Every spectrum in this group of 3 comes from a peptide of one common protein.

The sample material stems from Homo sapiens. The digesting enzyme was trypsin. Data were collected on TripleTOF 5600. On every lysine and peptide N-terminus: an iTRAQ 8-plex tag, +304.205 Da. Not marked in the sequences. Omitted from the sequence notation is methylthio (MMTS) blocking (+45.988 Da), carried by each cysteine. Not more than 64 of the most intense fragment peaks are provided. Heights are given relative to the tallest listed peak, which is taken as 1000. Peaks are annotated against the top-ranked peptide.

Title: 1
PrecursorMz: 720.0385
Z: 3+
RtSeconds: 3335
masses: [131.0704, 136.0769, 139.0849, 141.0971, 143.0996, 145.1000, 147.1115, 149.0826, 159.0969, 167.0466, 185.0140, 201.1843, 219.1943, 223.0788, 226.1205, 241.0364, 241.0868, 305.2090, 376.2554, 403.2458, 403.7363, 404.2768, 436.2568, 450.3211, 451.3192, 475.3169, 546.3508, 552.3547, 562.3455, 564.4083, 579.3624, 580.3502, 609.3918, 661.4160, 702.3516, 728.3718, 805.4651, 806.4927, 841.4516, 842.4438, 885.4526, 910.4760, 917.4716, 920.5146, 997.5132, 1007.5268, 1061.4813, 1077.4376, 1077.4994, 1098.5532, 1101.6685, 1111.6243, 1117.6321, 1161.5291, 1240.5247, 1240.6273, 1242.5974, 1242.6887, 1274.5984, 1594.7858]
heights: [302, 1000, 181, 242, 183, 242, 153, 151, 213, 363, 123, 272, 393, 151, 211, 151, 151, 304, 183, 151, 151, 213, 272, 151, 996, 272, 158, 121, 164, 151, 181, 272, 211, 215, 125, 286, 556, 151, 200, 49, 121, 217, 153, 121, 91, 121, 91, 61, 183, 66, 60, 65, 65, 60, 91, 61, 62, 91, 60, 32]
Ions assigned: immonium Y at 136.0769, y4++ at 403.2458, b1 at 436.2568, y1 at 451.3192, y2-H2O at 562.3455, y2 at 580.3502, b3 at 728.3718, y4 at 805.4651, b4 at 841.4516, b5-H2O at 910.4760, b6 at 1077.4994, b7 at 1240.5247
Plausible peptides: {"MYELSCYLPQEK": 0.90}

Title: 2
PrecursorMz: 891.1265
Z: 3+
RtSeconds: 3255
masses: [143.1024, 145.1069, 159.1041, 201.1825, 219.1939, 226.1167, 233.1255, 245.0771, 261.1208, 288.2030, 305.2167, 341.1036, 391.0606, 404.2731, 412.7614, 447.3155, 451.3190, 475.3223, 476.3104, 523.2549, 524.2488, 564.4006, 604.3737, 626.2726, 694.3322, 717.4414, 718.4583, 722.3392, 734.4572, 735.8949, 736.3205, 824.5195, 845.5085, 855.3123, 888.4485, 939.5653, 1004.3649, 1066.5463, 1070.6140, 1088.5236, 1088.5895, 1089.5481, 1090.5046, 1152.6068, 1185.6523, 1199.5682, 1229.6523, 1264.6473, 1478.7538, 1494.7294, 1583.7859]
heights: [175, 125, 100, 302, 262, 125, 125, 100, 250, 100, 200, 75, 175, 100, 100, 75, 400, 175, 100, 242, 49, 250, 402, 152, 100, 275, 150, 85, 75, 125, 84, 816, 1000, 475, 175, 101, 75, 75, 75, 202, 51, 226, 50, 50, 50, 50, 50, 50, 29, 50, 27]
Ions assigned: y4++ at 412.7614, a2 at 447.3155, y1 at 451.3190, b2 at 475.3223, y2 at 564.4006, b4 at 717.4414, y4 at 824.5195, b5 at 845.5085, b7 at 1070.6140, y6 at 1088.5236, y16-NH3++ at 1090.5046, b8 at 1185.6523
Plausible peptides: {"GLELQPQDNNGLCDPYIK": 0.99}

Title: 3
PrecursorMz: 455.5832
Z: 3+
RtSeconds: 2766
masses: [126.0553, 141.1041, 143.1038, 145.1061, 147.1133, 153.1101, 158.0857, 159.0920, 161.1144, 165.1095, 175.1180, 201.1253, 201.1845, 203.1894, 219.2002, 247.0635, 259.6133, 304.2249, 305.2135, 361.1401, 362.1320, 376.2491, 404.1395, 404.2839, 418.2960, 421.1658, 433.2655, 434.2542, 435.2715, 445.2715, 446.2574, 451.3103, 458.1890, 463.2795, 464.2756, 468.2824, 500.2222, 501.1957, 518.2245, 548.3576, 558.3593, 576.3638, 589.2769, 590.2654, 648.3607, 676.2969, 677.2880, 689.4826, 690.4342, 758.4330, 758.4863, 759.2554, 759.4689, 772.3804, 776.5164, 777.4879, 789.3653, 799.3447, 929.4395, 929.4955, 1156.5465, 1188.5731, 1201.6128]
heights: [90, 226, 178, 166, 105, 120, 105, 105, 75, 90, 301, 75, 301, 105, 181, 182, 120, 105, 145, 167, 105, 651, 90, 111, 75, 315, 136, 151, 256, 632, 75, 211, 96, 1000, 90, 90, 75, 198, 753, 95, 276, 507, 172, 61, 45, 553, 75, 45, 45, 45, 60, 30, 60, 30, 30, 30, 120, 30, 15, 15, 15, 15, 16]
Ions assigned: y1 at 175.1180, y4++ at 259.6133, whole tag at 305.2135, b1 at 376.2491, y3-NH3 at 404.1395, y3 at 421.1658, b2-H2O at 445.2715, b2 at 463.2795, y4-NH3 at 501.1957, y4 at 518.2245, b3-H2O at 558.3593, b3 at 576.3638, y6 at 676.2969, y7 at 789.3653
Plausible peptides: {"ASLLSAPPCR": 0.99}

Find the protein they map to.
Myoferlin (MYOF, Q9NZM1).